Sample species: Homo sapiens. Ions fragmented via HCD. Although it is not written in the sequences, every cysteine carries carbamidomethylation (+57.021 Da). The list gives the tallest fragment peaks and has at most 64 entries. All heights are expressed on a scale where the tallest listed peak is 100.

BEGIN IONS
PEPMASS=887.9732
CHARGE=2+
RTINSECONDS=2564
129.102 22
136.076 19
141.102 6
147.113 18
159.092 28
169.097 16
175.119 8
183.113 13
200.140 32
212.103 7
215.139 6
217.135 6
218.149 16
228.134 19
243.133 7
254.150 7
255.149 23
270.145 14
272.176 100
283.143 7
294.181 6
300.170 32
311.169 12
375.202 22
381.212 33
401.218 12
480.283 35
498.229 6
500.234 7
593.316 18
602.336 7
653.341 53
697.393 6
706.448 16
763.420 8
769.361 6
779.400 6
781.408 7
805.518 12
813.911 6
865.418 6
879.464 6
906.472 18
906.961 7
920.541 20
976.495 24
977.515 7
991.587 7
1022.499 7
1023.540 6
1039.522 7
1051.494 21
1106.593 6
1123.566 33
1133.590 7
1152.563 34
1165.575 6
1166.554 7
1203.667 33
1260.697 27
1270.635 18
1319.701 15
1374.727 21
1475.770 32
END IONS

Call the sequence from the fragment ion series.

The precursor appears at m/z 887.9732 with charge 2+; its neutral mass is 1773.932 Da.

y series (read from the C-terminus; start 19.018, water plus a proton):
y1 147.113: +128.095 = K
y2 218.149: +71.036 = A
y3 381.212: +163.063 = Y
y4 480.283: +99.071 = V
y6 706.448: +226.165 = maybe L/I + L/I
y7 805.518: +99.070 = V
y8 920.541: +115.023 = D
y9 991.587: +71.046 = A
y11 1203.667: +212.080 = tentatively D + P, order unknown
y12 1260.697: +57.030 = G
y13 1374.727: +114.030 = N
y14 1475.770: +101.043 = T
From: last y ion; to: whole peptide (MH+); difference: 299.17 = tentatively L/I + W, order unknown

Reading the b ions from the N-terminus, with a proton (1.007) as the start:
b2 300.170: +299.163 = tentatively L/I + W, order unknown
b3 401.218: +101.048 = T

What the steps support is (299.163 Da)TNG(212.080 Da)ADV(226.165 Da)VYAK; they leave the rest open.

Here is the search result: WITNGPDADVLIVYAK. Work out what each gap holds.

The gap of 299.163 is WI, calculated 299.163.
The gap of 212.080 is PD, calculated 212.080.
The gap of 226.165 is LI, calculated 226.168.
The whole peptide comes to 1773.930 Da, against 1773.932 measured.

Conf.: 0.99
Ions assigned: y1 at 147.11, y2 at 218.15, y3 at 381.21, y4 at 480.28, y6 at 706.45, y7 at 805.52, y8 at 920.54, y9 at 991.59, y10 at 1106.59, y11 at 1203.67, y11++ at 602.34, y12 at 1260.70, y13 at 1374.73, y14 at 1475.77, b2 at 300.17, b3 at 401.22, y1-H2O at 129.10, y2-H2O at 200.14, b4-NH3 at 498.23, b10-H2O at 1051.49, a2 at 272.18, precursor-NH3++ at 879.46, IT internal at 215.14, Y immonium at 136.08, W immonium at 159.09